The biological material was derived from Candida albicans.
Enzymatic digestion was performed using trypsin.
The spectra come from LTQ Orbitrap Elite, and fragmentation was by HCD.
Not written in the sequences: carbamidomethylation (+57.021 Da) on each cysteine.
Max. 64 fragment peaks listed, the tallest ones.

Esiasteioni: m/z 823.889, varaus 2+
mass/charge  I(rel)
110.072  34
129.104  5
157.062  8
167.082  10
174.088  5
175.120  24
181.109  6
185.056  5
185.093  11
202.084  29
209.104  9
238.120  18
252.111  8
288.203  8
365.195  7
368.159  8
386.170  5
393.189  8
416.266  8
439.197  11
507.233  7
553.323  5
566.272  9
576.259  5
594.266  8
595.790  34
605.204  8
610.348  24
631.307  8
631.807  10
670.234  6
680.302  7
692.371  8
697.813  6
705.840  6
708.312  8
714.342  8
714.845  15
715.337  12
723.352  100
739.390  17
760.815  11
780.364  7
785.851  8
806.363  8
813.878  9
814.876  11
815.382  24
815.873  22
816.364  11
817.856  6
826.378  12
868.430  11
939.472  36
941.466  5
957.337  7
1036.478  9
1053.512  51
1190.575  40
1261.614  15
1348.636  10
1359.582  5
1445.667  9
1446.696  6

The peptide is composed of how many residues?
15 residues long.

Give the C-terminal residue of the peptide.
R (arginine).

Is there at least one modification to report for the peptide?
No reportable modification.

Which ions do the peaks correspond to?
723.352 is y13++ | 1053.512 is y9+ | 1190.575 is y10+ | 939.472 is y8+ | 110.072 is imm(H) | 595.790 is y10++ | 202.084 is b2+ | 175.120 is y1+ | 610.348 is y5+ | 815.382 is precursor-NH3++ | 739.390 is y6+ | 1261.614 is y11+ | 714.845 is y13-NH3++ | 814.876 is precursor-H2O++ | 439.197 is b5-H2O+ | 868.430 is y7+ | 185.093 is int(PS) | 1348.636 is y12+ | 167.082 is int(PS-H2O) | 631.807 is y11++ isotope | 1036.478 is y9-NH3+ | 209.104 is int(AH) | 566.272 is a6+ | 708.312 is b7+ | 714.342 is y13-H2O++ | 631.307 is y11++ | 368.159 is b4-H2O+ | 416.266 is y3+ | 594.266 is b6+ | 393.189 is int(PSAH) | 252.111 is int(HN) | 288.203 is y2+ | 780.364 is y14++ | 680.302 is b13++ | 507.233 is int(PSAHN) | 181.109 is int(AH-CO) | 1359.582 is b13+ | 576.259 is b6-H2O+ | 553.323 is y4+ | 174.088 is a2+ | 185.056 is b2-NH3+ | 386.170 is b4+

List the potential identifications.
SNPSAHNAEEGHQLR
Probability: 0.99
Other possibilities: n/a

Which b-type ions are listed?
b2, b4, b6, b7 and b13.

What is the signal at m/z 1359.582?
The signal at m/z 1359.582 corresponds to b13+, namely the first 13 residues (SNPSAHNAEEGHQ), charge 1+.

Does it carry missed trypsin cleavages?
None.

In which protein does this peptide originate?
Dip5p (DIP5, A0A1D8PCR4), residues 41 to 55.